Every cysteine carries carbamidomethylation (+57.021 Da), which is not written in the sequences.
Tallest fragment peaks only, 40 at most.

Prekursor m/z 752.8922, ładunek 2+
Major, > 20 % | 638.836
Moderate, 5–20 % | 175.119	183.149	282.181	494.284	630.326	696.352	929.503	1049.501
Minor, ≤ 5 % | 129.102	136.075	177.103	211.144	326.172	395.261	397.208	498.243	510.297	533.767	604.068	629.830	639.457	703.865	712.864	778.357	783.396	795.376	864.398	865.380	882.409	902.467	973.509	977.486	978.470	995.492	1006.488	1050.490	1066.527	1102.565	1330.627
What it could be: {"IDPIALSGEDYRR": "99%"}
Mods: none
Elemental formula: C65H105N19O22
Error: +1.1 ppm
Bond coverage: 9 of 12
Source protein: Mycothione reductase (mtr, P9WHH3)
Location: 88-100
What each peak is: [(136.075, "imm. Y"), (175.119, "y1"), (183.149, "internal-PI-CO"), (211.144, "internal-PI"), (282.181, "internal-PIA"), (326.172, "b3"), (397.208, "internal-DPIA"), (494.284, "y3"), (498.243, "y8^2"), (510.297, "b5"), (533.767, "y9^2"), (629.830, "y11-H2O^2"), (630.326, "y11-NH3^2"), (638.836, "y11^2"), (696.352, "y12^2"), (778.357, "y6-NH3"), (795.376, "y6"), (864.398, "y7-H2O"), (865.380, "y7-NH3"), (882.409, "y7"), (977.486, "y8-H2O"), (978.470, "y8-NH3"), (995.492, "y8"), (1049.501, "y9-NH3"), (1066.527, "y9")]

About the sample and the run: organism=Mycobacterium tuberculosis H37Rv. The peptides come from proteins digested with trypsin. For these measurements the instrument was Orbitrap Eclipse.